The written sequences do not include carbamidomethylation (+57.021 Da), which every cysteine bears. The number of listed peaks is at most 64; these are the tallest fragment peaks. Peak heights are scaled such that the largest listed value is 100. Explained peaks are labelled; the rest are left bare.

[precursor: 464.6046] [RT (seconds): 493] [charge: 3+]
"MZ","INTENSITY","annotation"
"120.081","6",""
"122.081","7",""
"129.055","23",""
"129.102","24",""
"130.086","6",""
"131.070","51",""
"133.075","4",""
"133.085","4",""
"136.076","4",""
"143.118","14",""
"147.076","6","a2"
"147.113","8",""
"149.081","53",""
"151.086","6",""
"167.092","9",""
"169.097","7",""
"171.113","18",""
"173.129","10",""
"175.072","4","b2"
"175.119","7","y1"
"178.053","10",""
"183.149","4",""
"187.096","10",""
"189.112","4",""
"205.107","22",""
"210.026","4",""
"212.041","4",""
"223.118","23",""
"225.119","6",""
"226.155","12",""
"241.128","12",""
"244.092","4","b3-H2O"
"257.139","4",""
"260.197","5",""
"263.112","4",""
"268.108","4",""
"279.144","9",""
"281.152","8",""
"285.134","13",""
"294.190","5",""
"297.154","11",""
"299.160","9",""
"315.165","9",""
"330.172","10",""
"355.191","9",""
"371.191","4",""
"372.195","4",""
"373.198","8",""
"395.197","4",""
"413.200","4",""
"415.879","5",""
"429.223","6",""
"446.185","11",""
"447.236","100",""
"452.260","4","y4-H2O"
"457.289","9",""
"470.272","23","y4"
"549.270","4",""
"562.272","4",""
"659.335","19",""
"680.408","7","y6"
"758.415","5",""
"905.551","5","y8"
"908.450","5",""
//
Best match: SSSPKPKPLPTPR
Confidence in the match: fairly high
Modifications: none; Formula: C62H106N18O18; Error: -0.9 ppm; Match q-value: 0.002; From protein: E3 ubiquitin-protein ligase MYCBP2 (Mycbp2, Q7TPH6); Order taken from the database: S3-K5, P6-K7, P8-L9, P10-P12

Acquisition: The sample is from Mus musculus. Conditions of this sample: material: testis lysate; treatment: control immunoprecipitation with rabbit IgG. The protease used was trypsin. Instrument and fragmentation method: LTQ Orbitrap Elite, HCD.